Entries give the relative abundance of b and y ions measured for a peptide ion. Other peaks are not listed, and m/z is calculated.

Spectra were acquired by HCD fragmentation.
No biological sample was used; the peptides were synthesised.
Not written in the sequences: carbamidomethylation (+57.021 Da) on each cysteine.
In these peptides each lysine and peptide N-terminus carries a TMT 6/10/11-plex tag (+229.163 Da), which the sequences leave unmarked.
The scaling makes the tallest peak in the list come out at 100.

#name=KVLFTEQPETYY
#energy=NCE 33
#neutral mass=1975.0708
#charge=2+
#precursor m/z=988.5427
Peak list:
652.90   100 (b7^2), 588.87   31 (b6^2), 765.95   28 (b9^2), 1304.80   27 (b7), 672.29   16 (y5), 1176.74   16 (b6), 816.47   14 (b10^2), 587.43   12 (b1)
345.14   9 (y2), 686.50   9 (b2), 799.58   9 (b3), 946.65   8 (b4), 1047.70   5 (b5), 446.19   4 (y3), 182.08   3 (y1), 701.43   3 (b8^2)
1530.89   2 (b9), 898.01   1 (b11^2)

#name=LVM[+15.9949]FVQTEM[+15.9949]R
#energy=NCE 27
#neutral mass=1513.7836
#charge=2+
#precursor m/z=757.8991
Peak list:
343.25   100 (b1), 322.15   79 (y2), 442.32   62 (b2), 175.12   39 (y1), 1193.64   31 (b8), 736.43   25 (b4), 835.49   24 (b5), 589.36   16 (b3)
1172.54   15 (y9), 963.55   13 (b6), 926.44   10 (y7), 1073.48   9 (y8), 552.24   5 (y4), 1064.60   5 (b7), 451.20   4 (y3)

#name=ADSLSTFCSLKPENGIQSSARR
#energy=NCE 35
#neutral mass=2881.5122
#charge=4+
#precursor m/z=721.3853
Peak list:
834.96   100 (b11^2), 175.12   67 (y1), 607.82   50 (y11^2), 703.38   50 (b5), 786.44   50 (y12^2), 804.43   50 (b6), 903.47   50 (b21^3), 966.52   50 (y15^2)
416.23   33 (b2), 494.77   33 (y9^2), 503.27   33 (b3), 616.35   33 (b4), 704.38   33 (y6), 756.40   33 (y18^3), 861.44   33 (y21^3), 886.50   33 (y14^2)
951.50   33 (b7), 301.21   17 (b1), 644.68   17 (y15^3), 823.10   17 (y20^3), 1005.02   17 (b14^2), 1033.54   17 (b15^2)

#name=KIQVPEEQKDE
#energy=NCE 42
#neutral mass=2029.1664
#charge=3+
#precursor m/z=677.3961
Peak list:
414.79   100 (b3^2), 350.76   27 (b2^2), 294.22   23 (b1^2), 587.43   22 (b1), 828.57   21 (b3), 1103.54   21 (y7), 700.51   12 (b2), 464.32   11 (b4^2)
620.35   10 (y3), 748.40   8 (y4), 877.45   8 (y5), 927.64   8 (b4), 1006.49   6 (y6), 577.37   4 (b6^2), 1202.61   3 (y8), 641.89   2 (b7^2)
552.27   1 (y7^2), 705.92   1 (b8^2)

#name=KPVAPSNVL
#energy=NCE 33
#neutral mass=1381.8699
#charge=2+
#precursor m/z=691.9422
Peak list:
576.86   100 (b7^2), 626.39   64 (b8^2), 427.80   27 (b4^2), 587.43   19 (b1), 519.84   12 (b6^2), 529.30   12 (y5), 854.59   11 (b4), 476.32   4 (b5^2)
783.55   4 (b3), 231.17   3 (y2), 600.34   3 (y6), 796.46   3 (y8), 1152.71   2 (b7), 1038.67   1 (b6)

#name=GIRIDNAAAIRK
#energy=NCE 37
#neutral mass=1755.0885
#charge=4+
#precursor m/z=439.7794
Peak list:
392.75   100 (b5^2), 486.81   72 (y7^2), 556.32   55 (b9^2), 376.28   49 (y1), 520.81   49 (b8^2), 544.32   45 (y8^2), 485.29   32 (b7^2), 449.77   30 (b6^2)
278.69   23 (b3^2), 400.28   22 (b2), 429.79   18 (y6^2), 358.75   17 (y4^2), 600.87   17 (y9^2), 394.27   12 (y5^2), 287.19   9 (b1), 612.87   9 (b10^2)
460.95   8 (b11^3), 323.23   3 (y3^2), 363.22   3 (y8^3)

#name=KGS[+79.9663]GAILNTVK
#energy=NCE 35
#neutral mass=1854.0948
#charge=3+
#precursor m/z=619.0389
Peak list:
376.28   100 (y1), 690.43   82 (y4), 576.39   57 (y3), 803.52   54 (y5), 470.26   51 (b5^2), 475.34   51 (y2), 526.80   45 (b6^2), 583.34   22 (b7^2)
640.36   14 (b8^2), 916.60   14 (y6), 1044.66   11 (y8), 322.73   9 (b2^2), 406.23   9 (b3^2), 434.74   7 (b4^2), 294.22   6 (b1^2), 987.64   2 (y7)